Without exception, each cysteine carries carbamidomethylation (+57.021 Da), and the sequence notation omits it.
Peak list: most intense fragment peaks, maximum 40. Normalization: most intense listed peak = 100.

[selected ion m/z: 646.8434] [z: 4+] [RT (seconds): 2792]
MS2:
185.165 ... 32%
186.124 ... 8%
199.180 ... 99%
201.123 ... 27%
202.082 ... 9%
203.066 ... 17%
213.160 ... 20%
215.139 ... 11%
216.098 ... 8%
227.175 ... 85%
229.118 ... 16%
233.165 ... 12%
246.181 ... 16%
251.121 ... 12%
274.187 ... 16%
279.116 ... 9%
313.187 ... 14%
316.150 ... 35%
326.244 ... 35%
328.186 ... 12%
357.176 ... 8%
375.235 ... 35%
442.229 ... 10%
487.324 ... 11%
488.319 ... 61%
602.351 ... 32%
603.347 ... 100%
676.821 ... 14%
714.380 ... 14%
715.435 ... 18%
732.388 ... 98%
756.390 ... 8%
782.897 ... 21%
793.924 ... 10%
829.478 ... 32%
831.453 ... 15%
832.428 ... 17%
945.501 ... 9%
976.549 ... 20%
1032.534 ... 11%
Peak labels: 274.19 (y2 +VR); 375.24 (y3 +T); 488.32 (y4 +L); 603.35 (y5 +D); 732.39 (y6 +E); 831.45 (y7 +V); 945.50 (y8 +N); 1032.53 (y9 +S); 793.92 (y14 2+); 227.18 (b2 +LI); 326.24 (b3 +V); 714.38 (y6-H2O); 199.18 (a2); 185.17 (IV-CO internal); 201.12 (LS internal); 202.08 (SN internal); 203.07 (DS internal); 213.16 (IV internal); 215.14 (LT internal); 216.10 (SQ internal); 229.12 (LD internal); 313.19 (PSK internal); 316.15 (LDS internal); 328.19 (VLD internal); 442.23 (PSKE internal)
Assignment: LIVLDSQNDPSKELSNVEDLTVR - near certain
Error: +2.1 ppm | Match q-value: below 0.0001 | From protein: Autoinducer 2-binding periplasmic protein LuxP (rbsB, B6EKG9) | Position in protein: 57-79 | Neutral mass: 2583.344 Da

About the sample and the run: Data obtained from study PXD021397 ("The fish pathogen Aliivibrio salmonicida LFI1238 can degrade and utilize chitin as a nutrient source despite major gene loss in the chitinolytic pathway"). Sample species: Aliivibrio salmonicida LFI1238. Experimental condition: strain: LFI1238; medium: minimal medium with 1% beta-chitin as sole carbon source; time: mid-exponential phase. Digestion protease: trypsin. The mass spectrometer used was Q Exactive, with HCD as the fragmentation method.